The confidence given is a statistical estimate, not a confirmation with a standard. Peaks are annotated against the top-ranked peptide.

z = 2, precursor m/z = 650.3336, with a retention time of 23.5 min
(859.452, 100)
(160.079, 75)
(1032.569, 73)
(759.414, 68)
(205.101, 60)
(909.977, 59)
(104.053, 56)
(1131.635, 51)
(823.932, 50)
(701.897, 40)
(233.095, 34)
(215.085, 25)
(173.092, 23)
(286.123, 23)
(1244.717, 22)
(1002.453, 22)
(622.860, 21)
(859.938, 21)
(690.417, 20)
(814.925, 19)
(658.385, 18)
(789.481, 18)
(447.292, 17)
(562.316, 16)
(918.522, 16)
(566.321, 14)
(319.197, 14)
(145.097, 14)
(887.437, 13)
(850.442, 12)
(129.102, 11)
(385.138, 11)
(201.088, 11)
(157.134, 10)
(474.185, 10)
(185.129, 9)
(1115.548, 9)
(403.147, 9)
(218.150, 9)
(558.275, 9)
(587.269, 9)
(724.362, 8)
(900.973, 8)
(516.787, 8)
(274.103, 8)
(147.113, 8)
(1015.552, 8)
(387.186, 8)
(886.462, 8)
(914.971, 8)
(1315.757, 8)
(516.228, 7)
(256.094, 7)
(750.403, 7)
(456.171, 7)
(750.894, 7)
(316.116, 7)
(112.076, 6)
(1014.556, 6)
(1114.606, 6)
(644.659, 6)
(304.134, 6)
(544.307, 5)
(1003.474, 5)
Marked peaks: 129.102 [y1-H2O+]; 147.113 [y1+]; 157.134 [a2+]; 185.129 [b2+]; 558.275 [y8++]; 724.362 [y5+]; 1002.453 [y7+]; 1115.548 [y8+]
Peptide matches:
* ALIDYYEREK | 90%
Mods: none | Calculated mass: 1298.6507 Da | Matched intensity: 7% | Backbone bonds with an ion: 4 of 9 | Protein: Transcription termination/antitermination protein NusA (nusA, B2UQQ4) | Protein's organism: Akkermansia muciniphila
Probably co-isolated: MTAEDSALVNEVKDKTAK, charge 3, m/z 650.67; its peaks: 218.150 [y2+]; 233.095 [b2+]; 304.134 [b3+]; 319.197 [y3+]; 447.292 [y4+]; 562.316 [y5+]; 690.417 [y6+]; 789.481 [y7+]; 918.522 [y8+]; 1032.569 [y9+]; 1131.635 [y10+]; 1244.717 [y11+]; 1315.757 [y12+]

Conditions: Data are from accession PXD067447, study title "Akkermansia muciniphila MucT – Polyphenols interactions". Sample species: Akkermansia muciniphila ATCC BAA-835. The enzyme used for digestion was trypsin. Setup: Orbitrap Exploris 480, HCD.